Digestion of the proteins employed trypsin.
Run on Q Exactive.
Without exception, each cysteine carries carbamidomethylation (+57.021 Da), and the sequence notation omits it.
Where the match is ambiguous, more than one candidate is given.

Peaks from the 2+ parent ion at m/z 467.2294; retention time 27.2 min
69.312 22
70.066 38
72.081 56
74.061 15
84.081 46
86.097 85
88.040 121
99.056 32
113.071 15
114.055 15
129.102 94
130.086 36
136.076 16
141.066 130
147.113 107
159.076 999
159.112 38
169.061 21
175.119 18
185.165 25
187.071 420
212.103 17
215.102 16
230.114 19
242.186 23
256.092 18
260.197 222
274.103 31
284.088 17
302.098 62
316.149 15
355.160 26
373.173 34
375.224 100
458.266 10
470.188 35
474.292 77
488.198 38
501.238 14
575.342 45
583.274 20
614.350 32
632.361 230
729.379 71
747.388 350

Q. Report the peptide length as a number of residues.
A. A total of 9 residues.

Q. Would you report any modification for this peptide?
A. Modifications to report: none.

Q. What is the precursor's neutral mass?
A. The value is 932.444 Da, the product of (m/z − 1.00728) and 2.

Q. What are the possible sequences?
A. DADGTVDLK
Estimated confidence: very high, 99%

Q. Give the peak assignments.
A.
mz,ion
72.081,imm V
74.061,imm T
84.081,imm K-17
86.097,imm L/I
88.040,a1
129.102,y1-18
130.086,y1-17
147.113,y1
159.076,a2
169.061,b2-18
187.071,b2
215.102,int. VD
242.186,y2-18
260.197,y2
274.103,a3
284.088,b3-18
302.098,b3
316.149,int. TVD
373.173,int. DGTV
375.224,y3
474.292,y4
575.342,y5
614.350,y6-18
632.361,y6
729.379,y7-18
747.388,y7

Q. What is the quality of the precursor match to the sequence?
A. By calculation the m/z is 467.2298, which means an error of -0.9 ppm.

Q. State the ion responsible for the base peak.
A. The peak at m/z 159.076 belongs to a2, i.e. the first 2 residues (DA), charge 1+, minus CO.

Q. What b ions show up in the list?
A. b2 and b3.

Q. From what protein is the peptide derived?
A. EF-hand domain-containing protein (EHO51_09025, A0A3G8M6W6, Methylocystis rosea), residues 61 to 69.